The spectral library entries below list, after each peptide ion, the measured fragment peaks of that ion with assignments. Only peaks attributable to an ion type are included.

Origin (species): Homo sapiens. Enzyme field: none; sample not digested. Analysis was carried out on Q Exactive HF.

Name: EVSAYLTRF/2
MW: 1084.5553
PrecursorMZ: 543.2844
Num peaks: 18
84.04 5 E-H2O immonium
86.10 39 L/I immonium
102.06 8 a1
120.08 11 F immonium
131.08 5 int. SA-CO
136.08 18 Y immonium
159.08 5 int. SA
166.09 5 y1
201.12 49 a2
211.11 10 b2-H2O
229.12 13 b2
298.14 11 b3-H2O
369.18 10 b4-H2O
423.24 18 y3
536.32 42 y4
699.38 61 y5
770.42 24 y6
857.45 100 y7
Certainty: 99%

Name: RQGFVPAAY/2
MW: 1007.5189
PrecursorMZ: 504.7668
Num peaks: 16
70.07 54 P immonium
72.08 13 V immonium
136.08 54 Y immonium
141.10 7 int. PA-CO
169.10 32 int. PA
182.08 89 y1
240.13 19 int. PAA
253.12 29 y2
421.21 11 y4
489.26 14 b4
560.33 52 a5
588.33 100 b5
728.42 31 a7
756.42 78 b7
799.46 50 a8
827.45 27 b8
Certainty: 99%

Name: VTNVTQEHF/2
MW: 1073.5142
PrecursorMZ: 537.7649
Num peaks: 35
84.04 13 E-H2O immonium
87.06 38 N immonium
101.07 6 Q immonium
110.07 48 H immonium
120.08 20 F immonium
166.09 9 y1
173.13 93 a2
183.11 18 b2-H2O
186.12 31 int. NV-CO
198.09 7 int. TN-H2O
201.12 53 b2
214.12 11 int. NV
216.10 23 int. TN
230.11 5 int. TQ
239.12 5 int. EH-CO
249.10 12 int. EH-H2O
267.11 15 int. EH
285.14 7 y2-H2O
297.16 39 b3-H2O
303.14 77 y2
315.17 33 b3
359.16 6 int. TQE
414.18 14 y3-H2O
432.19 20 y3
496.21 18 int. TQEH
542.23 5 y4-H2O
543.22 12 y4-NH3
560.24 15 y4
643.28 8 y5-H2O
661.29 100 y5
760.36 45 y6
857.38 17 y7-NH3
874.41 71 y7
958.43 6 y8-NH3
975.45 23 y8
Certainty: 99%

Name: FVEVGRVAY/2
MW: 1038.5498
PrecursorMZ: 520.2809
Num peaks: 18
72.08 25 V immonium
84.04 3 E-H2O immonium
102.06 3 E immonium
120.08 83 F immonium
136.08 10 Y immonium
182.08 9 y1
201.12 5 int. VE-CO
219.15 96 a2
229.12 4 int. VE
247.15 26 b2
253.12 3 y2
376.19 6 b3
565.31 25 y5
664.38 38 y6
775.41 9 y7-H2O
793.42 100 y7
858.49 3 b8
892.49 4 y8
Certainty: 99%